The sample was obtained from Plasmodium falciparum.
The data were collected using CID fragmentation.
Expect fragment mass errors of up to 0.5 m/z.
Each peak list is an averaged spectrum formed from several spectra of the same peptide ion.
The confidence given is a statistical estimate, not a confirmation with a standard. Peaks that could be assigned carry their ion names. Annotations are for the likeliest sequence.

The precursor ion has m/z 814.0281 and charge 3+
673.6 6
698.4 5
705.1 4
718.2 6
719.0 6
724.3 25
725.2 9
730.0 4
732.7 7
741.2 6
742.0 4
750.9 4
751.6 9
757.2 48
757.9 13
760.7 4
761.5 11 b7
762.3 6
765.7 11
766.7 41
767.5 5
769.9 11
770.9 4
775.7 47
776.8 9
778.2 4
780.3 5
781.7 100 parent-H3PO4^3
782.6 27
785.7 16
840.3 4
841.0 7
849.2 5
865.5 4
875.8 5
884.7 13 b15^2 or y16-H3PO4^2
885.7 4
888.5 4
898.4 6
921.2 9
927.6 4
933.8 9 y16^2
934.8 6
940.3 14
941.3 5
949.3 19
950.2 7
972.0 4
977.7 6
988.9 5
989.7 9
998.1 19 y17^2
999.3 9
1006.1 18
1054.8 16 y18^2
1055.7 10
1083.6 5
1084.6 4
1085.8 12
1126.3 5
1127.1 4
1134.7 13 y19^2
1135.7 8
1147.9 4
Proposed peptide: TAC[+57.0215]IEADTS[+79.9663]DNHKEDADVIKK 0.70; TAC[+57.0215]IEADT[+79.9663]SDNHKEDADVIKK 0.25
Positional isomers that this scan does not fully resolve.